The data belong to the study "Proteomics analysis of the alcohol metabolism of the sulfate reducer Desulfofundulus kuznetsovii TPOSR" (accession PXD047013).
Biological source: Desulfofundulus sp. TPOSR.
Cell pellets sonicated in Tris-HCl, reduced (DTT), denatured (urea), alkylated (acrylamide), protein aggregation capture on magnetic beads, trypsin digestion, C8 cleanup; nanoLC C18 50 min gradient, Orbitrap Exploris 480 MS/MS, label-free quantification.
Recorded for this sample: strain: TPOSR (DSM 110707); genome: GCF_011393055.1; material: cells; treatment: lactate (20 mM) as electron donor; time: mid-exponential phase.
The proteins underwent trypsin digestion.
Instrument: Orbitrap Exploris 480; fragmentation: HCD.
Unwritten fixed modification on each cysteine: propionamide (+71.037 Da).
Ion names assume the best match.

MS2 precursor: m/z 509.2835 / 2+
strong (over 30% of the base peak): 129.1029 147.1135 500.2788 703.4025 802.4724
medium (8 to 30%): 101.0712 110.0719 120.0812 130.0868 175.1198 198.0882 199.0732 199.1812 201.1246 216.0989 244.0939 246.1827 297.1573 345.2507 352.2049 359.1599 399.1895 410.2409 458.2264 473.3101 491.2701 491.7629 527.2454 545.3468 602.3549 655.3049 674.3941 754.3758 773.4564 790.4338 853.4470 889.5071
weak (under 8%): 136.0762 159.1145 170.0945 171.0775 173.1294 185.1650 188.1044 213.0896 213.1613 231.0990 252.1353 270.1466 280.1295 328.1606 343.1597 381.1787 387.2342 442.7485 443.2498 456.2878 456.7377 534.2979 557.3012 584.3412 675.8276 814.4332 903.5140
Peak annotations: {"147.1135": "y1 +K", "246.1827": "y2 +V", "345.2507": "y3 +V", "473.3101": "y4 +Q", "602.3549": "y5 +E", "703.4025": "y6 +T", "352.2049": "y6^2", "802.4724": "y7 +V", "889.5071": "y8 +S", "216.0989": "b2 +QS", "129.1029": "y1-H2O", "130.0868": "y1-NH3", "456.2878": "y4-NH3", "584.3412": "y5-H2O", "198.0882": "b2-H2O", "199.0732": "b2-NH3", "297.1573": "b3-H2O", "399.1895": "b4-NH3", "527.2454": "b5-H2O", "655.3049": "b6-H2O", "754.3758": "b7-H2O", "853.4470": "b8-H2O", "101.0712": "a1", "188.1044": "a2", "500.2788": "precursor-H2O^2", "173.1294": "int(VT-CO)", "201.1246": "int(VT)", "213.0896": "int(TE-H2O)", "231.0990": "int(TE)", "359.1599": "int(TEQ)", "458.2264": "int(VTEQ)"}
Proposed sequence: QSVTEQVVK
How sure: near certain, 99%
Modifications: none
Calculated monoisotopic mass: 1016.5502 Da
Share of listed intensity explained: 68%
Bond coverage: 8 of 8
Precursor neutral mass: 1016.552 Da
Peptide ends: one end was not made by the enzyme
Residues whose order the peaks leave open: none